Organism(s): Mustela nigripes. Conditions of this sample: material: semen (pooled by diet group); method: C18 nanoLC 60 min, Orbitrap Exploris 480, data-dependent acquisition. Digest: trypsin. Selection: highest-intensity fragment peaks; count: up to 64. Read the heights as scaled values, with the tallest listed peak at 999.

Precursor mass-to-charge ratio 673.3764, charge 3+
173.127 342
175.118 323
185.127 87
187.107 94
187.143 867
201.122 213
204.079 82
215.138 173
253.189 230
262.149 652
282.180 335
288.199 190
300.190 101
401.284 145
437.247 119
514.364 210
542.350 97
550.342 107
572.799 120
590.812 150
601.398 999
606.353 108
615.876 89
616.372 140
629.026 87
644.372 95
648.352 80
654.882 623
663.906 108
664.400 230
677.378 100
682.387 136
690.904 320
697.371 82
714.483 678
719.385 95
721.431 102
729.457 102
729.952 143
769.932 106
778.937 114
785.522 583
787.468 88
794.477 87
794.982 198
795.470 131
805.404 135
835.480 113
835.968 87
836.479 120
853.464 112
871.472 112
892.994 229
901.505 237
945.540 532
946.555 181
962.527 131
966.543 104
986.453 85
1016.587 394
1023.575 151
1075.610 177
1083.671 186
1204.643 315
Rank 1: VSIIGTGSVGMAC[Carbamidomethyl]AISILLR (prob. 0.99)
Modified residues: carbamidomethylation on C13 | Share of listed intensity explained: 38% | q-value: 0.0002 | Protein match: L-lactate dehydrogenase (LOC101686916, A0A8U0NHL0) | Residues: 66-85 | Precursor neutral mass: 2017.107 Da
Assignments: y1 175.118; b2 187.107; b3-H2O 282.180; y2 288.199; b3 300.190; y3 401.284; y4 514.364; y5 601.398; b8-H2O 697.371; y6 714.483; y7 785.522; b10-H2O 853.464; b10 871.472; y8 945.540; y9 1016.587; y11 1204.643